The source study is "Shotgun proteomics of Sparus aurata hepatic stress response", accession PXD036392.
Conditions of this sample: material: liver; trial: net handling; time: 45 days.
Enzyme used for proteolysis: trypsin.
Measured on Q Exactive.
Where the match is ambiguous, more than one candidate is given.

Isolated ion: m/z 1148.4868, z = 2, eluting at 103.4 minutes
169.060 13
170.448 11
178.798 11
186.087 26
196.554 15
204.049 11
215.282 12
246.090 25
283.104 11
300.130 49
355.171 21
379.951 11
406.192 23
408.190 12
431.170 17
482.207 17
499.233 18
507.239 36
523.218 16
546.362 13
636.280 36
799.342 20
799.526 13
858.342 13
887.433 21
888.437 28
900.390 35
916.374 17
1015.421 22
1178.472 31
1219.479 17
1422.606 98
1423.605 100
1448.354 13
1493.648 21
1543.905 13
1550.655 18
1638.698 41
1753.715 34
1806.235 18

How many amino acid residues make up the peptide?
21 residues long.

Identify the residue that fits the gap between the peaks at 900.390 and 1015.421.
The gap is 115.031, which matches aspartate (D), residue mass 115.027.

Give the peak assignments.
{"y4": 406.192, "y5 +T": 507.239, "y6 +E": 636.280, "y7 +Y": 799.342, "y8 +T": 900.390, "y9 +D": 1015.421, "y10 +Y": 1178.472, "y12 +PF": 1422.606, "y13 +A": 1493.648, "y14 +G": 1550.655, "b2 +GQ": 186.087, "b3 +N": 300.130, "b4 +M": 431.170, "b2-17": 169.060, "b3-17": 283.104, "NM internal": 246.090, "PFY internal": 408.190, "PFYD internal": 523.218, "y12 isotope": 1423.605}

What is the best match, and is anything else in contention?
GQNMLDSGAPFYDTYETSDGK (prob. 0.99)

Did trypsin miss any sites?
There are none.

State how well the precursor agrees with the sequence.
The deviation from the calculated m/z of 1148.4892 is -2.1 ppm.

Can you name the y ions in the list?
y4, y5, y6, y7, y8, y9, y10, y12, y13 and y14.

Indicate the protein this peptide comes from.
Alpha-methylacyl-CoA racemase (AMACR, A0A671V512), residues 209 to 229.